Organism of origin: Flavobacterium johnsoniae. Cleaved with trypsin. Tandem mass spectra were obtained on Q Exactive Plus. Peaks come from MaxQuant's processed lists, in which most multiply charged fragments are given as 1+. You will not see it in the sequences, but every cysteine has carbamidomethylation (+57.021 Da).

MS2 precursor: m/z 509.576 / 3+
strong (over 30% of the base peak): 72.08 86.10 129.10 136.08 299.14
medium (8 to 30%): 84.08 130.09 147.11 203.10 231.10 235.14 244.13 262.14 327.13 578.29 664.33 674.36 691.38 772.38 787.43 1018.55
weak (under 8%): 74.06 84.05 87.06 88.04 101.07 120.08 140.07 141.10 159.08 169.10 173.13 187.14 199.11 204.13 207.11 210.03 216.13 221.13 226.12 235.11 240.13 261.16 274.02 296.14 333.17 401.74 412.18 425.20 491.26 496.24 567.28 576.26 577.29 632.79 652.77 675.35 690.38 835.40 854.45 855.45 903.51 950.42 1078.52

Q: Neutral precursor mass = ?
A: 1525.706 Da. Working: subtract the proton mass 1.00728 from the m/z, then multiply by 3.

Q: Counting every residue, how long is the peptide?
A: A total of 14 residues.

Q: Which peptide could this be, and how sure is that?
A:
* VYADKDGNPAAYS[Formyl]K: 0.90

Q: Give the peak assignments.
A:
mz,ion
147.11,y1
74.06,y1++
262.14,y2
425.20,y3
496.24,y4
567.28,y5
664.33,y6
835.40,y8
950.42,y9
1078.52,y10
632.79,y12++
577.29,b5
129.10,y1-H2O
130.09,y1-NH3
244.13,y2-H2O
235.14,a2
141.10,internal-PA-CO
169.10,internal-PA
207.11,internal-YA-CO
235.11,internal-YA
240.13,internal-PAA
72.08,immonium V
84.08,immonium K-NH3
87.06,immonium N
88.04,immonium D
136.08,immonium Y

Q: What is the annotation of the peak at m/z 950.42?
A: m/z 950.42: y9, the last 9 residues (DGNPAAYSK), charge 1+.

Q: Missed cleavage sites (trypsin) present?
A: Missed cleavages: 1; C-terminal to K5.

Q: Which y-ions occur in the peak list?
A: y1, y2, y3, y4, y5, y6, y8, y9, y10 and y12.